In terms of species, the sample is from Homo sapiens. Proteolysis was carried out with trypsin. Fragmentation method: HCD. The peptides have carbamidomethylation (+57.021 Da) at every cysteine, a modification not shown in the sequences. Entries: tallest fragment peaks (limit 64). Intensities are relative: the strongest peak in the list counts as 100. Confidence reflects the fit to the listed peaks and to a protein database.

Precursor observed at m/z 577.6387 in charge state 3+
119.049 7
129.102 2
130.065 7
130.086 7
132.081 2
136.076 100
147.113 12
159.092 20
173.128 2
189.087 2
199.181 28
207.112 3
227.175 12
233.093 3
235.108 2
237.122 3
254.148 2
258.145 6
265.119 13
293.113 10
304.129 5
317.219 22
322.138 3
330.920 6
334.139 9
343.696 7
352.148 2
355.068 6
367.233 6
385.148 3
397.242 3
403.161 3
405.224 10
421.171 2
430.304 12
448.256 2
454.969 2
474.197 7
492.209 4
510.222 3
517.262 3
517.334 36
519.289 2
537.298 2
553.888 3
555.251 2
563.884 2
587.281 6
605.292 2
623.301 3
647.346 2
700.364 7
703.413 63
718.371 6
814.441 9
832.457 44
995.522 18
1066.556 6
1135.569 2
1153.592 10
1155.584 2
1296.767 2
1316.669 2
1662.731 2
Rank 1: LLSTYSAYEWSLGIK [confident, 99%]
Explained intensity: 81%; Bond coverage: 10 of 14; Protein match: WD repeat-containing protein WRAP73 (WRAP73, Q9P2S5); Position in protein: 213-227; Taxon: Homo sapiens; Observed mass: 1729.894 Da; Residues whose order the peaks leave open: S3-Y5, G13-I14
Fragment annotation: 129.102 -> y1-H2O, 130.086 -> y1-NH3, 136.076 -> immonium Y, 147.113 -> y1, 159.092 -> immonium W, 189.087 -> int(ST), 199.181 -> a2, 207.112 -> int(AY-CO), 227.175 -> b2, 235.108 -> int(AY), 237.122 -> int(TY-CO), 258.145 -> int(SLG), 265.119 -> int(TY), 293.113 -> int(YE), 304.129 -> int(YSA-H2O), 317.219 -> y3, 322.138 -> int(YSA), 334.139 -> int(STY-H2O), 343.696 -> y6-NH3++, 352.148 -> int(STY), 385.148 -> int(EWS-H2O), 397.242 -> b4-H2O, 403.161 -> int(EWS), 430.304 -> y4, 517.334 -> y5, 647.346 -> b6-H2O, 703.413 -> y6, 718.371 -> b7-H2O, 814.441 -> y7-H2O, 832.457 -> y7, 995.522 -> y8, 1066.556 -> y9, 1135.569 -> y10-H2O, 1153.592 -> y10